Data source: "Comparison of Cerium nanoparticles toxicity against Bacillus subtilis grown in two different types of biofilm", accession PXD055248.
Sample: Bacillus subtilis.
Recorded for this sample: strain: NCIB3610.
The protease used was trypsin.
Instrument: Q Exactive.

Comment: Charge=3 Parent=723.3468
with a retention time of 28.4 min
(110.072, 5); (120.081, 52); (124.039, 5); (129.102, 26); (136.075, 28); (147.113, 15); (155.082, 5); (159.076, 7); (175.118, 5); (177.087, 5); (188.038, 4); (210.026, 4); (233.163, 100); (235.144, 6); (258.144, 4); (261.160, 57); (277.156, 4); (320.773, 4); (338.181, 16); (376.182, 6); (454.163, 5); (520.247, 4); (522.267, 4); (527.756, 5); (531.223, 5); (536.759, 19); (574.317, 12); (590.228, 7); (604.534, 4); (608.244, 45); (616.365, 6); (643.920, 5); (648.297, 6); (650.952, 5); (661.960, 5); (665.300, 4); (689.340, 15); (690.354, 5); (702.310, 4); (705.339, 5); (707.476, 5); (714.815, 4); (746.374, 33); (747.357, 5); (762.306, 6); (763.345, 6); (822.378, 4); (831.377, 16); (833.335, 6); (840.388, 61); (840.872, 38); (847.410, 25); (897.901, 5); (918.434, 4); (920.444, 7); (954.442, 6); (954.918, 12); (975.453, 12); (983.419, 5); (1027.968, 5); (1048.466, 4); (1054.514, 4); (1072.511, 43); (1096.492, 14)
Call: IFIDPGHGGSDPGATGN(deam)GLQEK, probability 98%
PTMs: deamidation on N17
Calculated mass: 2167.0182 Da
Precursor mass error: +0.2 ppm
Intensity explained: 63%
From protein: Sporulation-specific N-acetylmuramoyl-L-alanine amidase (cwlC, Q06320)
Taxon: Bacillus subtilis
Neutral mass: 2167.019 Da
What each peak is:
y1 147.113
y5 574.317
y6 689.340
y7 746.374
y8 847.410
y11 1072.511
y11++ 536.759
y16++ 763.345
y18++ 840.388
y19++ 897.901
y20++ 954.442
y21++ 1027.968
b2 261.160
b11 1096.492
y1-H2O 129.102
y2-H2O 258.144
y11-H2O 1054.514
y11-H2O++ 527.756
y18-H2O++ 831.377
a2 233.163
internal PG 155.082
internal TG 159.076
immonium H 110.072
immonium F 120.081